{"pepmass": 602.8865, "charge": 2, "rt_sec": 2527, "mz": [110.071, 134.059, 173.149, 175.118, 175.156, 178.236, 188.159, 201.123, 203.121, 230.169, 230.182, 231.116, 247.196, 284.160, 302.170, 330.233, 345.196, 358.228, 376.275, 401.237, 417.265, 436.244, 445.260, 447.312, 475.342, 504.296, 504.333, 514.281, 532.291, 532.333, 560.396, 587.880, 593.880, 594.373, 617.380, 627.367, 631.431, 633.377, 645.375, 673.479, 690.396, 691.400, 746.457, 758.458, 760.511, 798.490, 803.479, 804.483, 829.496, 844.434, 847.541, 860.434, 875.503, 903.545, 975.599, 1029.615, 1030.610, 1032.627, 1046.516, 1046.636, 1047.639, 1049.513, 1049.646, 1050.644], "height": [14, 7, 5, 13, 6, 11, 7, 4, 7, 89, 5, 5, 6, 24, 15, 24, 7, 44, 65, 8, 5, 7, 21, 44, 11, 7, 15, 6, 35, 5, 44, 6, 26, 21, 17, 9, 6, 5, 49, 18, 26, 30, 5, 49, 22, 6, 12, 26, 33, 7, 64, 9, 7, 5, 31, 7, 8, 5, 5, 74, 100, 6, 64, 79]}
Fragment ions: 201.12 (internal SI), 230.17 (tag ion), 330.23 (a1), 358.23 (b1), 376.28 (y1), 401.24 (internal SSIL), 417.27 (a2), 445.26 (b2), 447.31 (y2), 504.30 (a3), 514.28 (b3-18), 532.29 (b3), 560.40 (y3), 593.88 (prec-18^2+), 594.37 (prec-17^2+), 617.38 (a4), 627.37 (b4-18), 645.38 (b4), 673.48 (y4), 758.46 (b5), 760.51 (y5), 829.50 (b6), 847.54 (y6)
ID: [TMT6plex]-QSSILAK[TMT6plex]
Match probability: 0.99
Mods: a TMT 6/10/11-plex tag on the N-terminus and a TMT 6/10/11-plex tag on K7
Monoisotopic mass: 1203.7593 Da
Error: -0.7 ppm
Bonds covered: 6 of 6
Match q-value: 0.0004
Species: Felis catus

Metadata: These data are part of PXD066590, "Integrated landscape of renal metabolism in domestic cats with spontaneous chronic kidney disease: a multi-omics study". Sample species: Felis catus. The sample: material: kidney cortex. Protein digestion was performed with trypsin. MS/MS acquired on Orbitrap Fusion Lumos.